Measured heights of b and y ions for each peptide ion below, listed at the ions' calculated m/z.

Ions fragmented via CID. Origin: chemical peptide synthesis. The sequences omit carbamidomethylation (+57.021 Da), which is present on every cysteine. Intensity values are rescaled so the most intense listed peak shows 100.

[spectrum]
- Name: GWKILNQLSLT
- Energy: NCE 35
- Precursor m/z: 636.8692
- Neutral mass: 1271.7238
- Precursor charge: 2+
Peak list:
577.340 ... 100 b10++
840.473 ... 70 b7
953.557 ... 69 b8
901.535 ... 63 y8
598.371 ... 61 b5
1040.589 ... 50 b9
561.324 ... 42 y5
712.414 ... 41 b6
675.367 ... 39 y6
520.798 ... 35 b9++
788.451 ... 31 y7
433.266 ... 31 y4
485.287 ... 29 b4
608.358 ... 20 y10++
1029.630 ... 20 y9
233.150 ... 19 y2
372.203 ... 13 b3
320.182 ... 11 y3
244.108 ... 9 b2
1153.673 ... 8 b10
477.282 ... 8 b8++
515.319 ... 4 y9++
299.689 ... 1 b5++

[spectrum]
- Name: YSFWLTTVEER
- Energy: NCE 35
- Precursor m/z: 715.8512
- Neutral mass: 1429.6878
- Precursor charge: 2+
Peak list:
734.368 ... 100 y6
847.452 ... 62 y7
697.334 ... 39 b5
1033.531 ... 35 y8
633.320 ... 33 y5
590.803 ... 25 y9++
433.204 ... 24 y3
532.273 ... 18 y4
584.250 ... 17 b4
1180.600 ... 13 y9
634.320 ... 10 y10++
304.162 ... 7 y2
798.382 ... 6 b6
398.171 ... 5 b3
998.498 ... 5 b8
517.269 ... 4 y8++
1127.541 ... 3 b9
899.430 ... 2 b7
251.103 ... 2 b2
1267.632 ... 2 y10
1256.583 ... 1 b10
424.230 ... 1 y7++
367.688 ... 1 y6++

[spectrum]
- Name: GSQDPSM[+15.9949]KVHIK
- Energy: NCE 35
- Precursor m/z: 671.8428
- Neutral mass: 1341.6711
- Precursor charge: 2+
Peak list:
955.539 ... 100 y8
478.273 ... 85 y8++
598.790 ... 75 b11++
542.248 ... 62 b10++
388.146 ... 38 b4
946.430 ... 26 b9
1083.489 ... 25 b10
397.256 ... 22 y3
1070.566 ... 15 y9
496.324 ... 14 y4
260.197 ... 12 y2
624.419 ... 11 y5
599.816 ... 10 y10++
535.787 ... 10 y9++
1196.573 ... 5 b11
643.332 ... 5 y11++
572.231 ... 4 b6
858.487 ... 4 y7
847.361 ... 4 b8
771.455 ... 3 y6
273.119 ... 3 b3
719.266 ... 3 b7
429.747 ... 2 y7++
485.199 ... 1 b5
386.231 ... 1 y6++
473.719 ... 1 b9++
424.184 ... 1 b8++
1198.625 ... 1 y10